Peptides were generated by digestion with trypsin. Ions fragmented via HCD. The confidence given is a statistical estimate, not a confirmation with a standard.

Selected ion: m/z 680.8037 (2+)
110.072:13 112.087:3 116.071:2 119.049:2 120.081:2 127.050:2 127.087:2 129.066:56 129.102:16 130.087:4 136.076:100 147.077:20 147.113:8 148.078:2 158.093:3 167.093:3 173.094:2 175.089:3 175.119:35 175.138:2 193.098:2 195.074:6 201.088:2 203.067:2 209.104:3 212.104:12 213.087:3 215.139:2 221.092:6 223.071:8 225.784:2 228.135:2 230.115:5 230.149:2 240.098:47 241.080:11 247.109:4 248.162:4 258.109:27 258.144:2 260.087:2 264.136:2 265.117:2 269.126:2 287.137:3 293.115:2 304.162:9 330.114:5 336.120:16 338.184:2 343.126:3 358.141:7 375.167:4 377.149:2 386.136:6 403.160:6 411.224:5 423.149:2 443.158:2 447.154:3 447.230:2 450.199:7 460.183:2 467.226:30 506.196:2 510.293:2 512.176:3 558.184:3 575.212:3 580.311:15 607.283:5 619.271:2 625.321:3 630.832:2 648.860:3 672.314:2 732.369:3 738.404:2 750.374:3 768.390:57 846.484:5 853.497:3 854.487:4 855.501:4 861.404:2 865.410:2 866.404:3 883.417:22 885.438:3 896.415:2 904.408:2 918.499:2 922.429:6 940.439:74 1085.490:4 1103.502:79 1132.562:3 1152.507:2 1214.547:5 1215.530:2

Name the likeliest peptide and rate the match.
1. EQYGDSTIYER	very strong

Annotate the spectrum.
y1+	175.119
y2+	304.162
y3+	467.226
y4+	580.311
y6+	768.390
y7+	883.417
y8+	940.439
y9+	1103.502
b2+	258.109
y1-NH3+	158.093
y2-NH3+	287.137
y3-NH3+	450.199
y6-H2O+	750.374
y7-H2O+	865.410
y8-H2O+	922.429
y9-H2O+	1085.490
y10-H2O++	607.283
b2-H2O+	240.098
b2-NH3+	241.080
b3-H2O+	403.160
b4-H2O+	460.183
b5-H2O+	575.212
a2+	230.115
int YG-CO	193.098
int DS	203.067
int TI	215.139
int YG	221.092
int GDS	260.087
int YE-CO	265.117
int YE	293.115
int YGD	336.120
int YGDS	423.149
imm R-NH3	112.087
imm Y	136.076

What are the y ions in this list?
y1, y2, y3, y4, y6, y7, y8 and y9.

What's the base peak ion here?
m/z 136.076 corresponds to imm Y, i.e. the immonium ion of tyrosine.

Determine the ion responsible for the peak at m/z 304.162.
Peak m/z 304.162 -> y2+: the last 2 residues (ER), charge 1+.

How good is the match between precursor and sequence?
The calculated m/z equals 680.8044; accordingly, the error equals -1.0 ppm.